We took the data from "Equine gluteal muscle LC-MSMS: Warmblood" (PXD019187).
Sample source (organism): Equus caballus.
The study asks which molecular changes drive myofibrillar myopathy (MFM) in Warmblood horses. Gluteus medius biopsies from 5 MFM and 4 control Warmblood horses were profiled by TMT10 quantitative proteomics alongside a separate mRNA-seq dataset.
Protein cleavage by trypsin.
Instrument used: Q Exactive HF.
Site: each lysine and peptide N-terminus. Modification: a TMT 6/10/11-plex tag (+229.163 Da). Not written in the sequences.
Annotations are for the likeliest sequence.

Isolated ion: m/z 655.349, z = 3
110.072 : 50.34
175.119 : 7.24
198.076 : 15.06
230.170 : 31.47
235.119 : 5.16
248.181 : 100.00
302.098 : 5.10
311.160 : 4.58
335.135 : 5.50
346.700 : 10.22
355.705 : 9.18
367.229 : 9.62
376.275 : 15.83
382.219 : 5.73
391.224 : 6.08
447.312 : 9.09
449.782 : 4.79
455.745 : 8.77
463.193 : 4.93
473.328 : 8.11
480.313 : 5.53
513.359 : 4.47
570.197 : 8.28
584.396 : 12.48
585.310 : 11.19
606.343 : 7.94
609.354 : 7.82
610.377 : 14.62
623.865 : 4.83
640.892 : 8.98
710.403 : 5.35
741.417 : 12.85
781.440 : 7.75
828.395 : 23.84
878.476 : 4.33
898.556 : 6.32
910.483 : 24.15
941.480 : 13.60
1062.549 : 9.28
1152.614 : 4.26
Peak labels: 175.12 (y1 +R), 585.31 (y5), 828.40 (y8 +GAD), 941.48 (y9 +L), 367.23 (b1 +H), 480.31 (b2 +L), 609.35 (b3 +E), 710.40 (b4 +T), 355.71 (b4²⁺), 781.44 (b5 +A), 391.22 (b5²⁺), 910.48 (b6 +E), 455.75 (b6²⁺), 346.70 (b4-H2O²⁺), 382.22 (b5-H2O²⁺), 110.07 (Imm-H), 230.17 (cleaved tag)
Best candidate: HLETAEILGADTHTAR
Conf.: firm, 99%
Molecular formula: C81[13C]4H139N24[15N]O28 | Calculated monoisotopic mass: 1963.0326 Da | Share of listed intensity explained: 46% | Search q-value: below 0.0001 | Organism: Equus caballus | Precursor neutral mass: 1963.025 Da | Order not fixed by the main ion series: G9-D11, T12-A15